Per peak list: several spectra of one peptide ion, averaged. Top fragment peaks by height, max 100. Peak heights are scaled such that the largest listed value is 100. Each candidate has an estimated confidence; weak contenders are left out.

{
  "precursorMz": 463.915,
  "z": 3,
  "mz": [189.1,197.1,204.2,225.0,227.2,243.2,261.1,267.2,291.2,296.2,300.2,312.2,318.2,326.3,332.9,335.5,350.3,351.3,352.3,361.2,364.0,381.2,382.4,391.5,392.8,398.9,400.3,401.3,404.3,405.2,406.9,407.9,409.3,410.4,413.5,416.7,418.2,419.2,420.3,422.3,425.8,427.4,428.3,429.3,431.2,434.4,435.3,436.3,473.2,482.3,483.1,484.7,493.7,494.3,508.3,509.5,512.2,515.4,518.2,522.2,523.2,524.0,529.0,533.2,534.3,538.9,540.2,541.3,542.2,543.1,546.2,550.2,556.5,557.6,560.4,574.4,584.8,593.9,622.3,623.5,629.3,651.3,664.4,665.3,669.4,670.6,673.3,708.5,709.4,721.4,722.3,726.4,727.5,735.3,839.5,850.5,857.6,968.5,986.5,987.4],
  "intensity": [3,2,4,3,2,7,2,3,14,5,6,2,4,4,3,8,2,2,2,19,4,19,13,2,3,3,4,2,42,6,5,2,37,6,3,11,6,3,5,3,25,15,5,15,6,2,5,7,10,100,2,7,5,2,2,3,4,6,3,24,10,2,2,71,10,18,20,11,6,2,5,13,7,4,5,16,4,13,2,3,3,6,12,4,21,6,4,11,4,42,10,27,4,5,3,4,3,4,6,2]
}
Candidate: ELALLEGMEISGK, probability 0.99
Formula: C60H104N14O21S | Monoisotopic mass: 1388.7221 Da | Explained intensity: 63% | Protein's organism: Escherichia coli
Labelled peaks: 204.2 = y2, 243.2 = b2, 291.2 = y3, 296.2 = b3-H2O, 361.2 = y7²⁺, 404.3 = y4, 405.2 = y4+i, 409.3 = b4-H2O, 410.4 = b4-H2O+i, 416.7 = y8-H2O²⁺, 425.8 = y8²⁺, 427.4 = b4, 428.3 = b4+i, 429.3 = b8²⁺, 482.3 = y9²⁺, 533.2 = y5, 534.3 = y5+i, 538.9 = y10²⁺, 550.2 = b10²⁺, 574.4 = y11²⁺, 593.9 = b11²⁺, 664.4 = y6, 665.3 = y6+i, 669.4 = b6, 670.6 = b6+i, 721.4 = y7, 722.3 = y7+i, 726.4 = b7, 727.5 = b7+i, 850.5 = y8, 986.5 = b9, 987.4 = b9+i

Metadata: Sample organism: Escherichia coli. Fragmentation mode: CID. Fragment masses are of low resolution, good to about 0.5 m/z.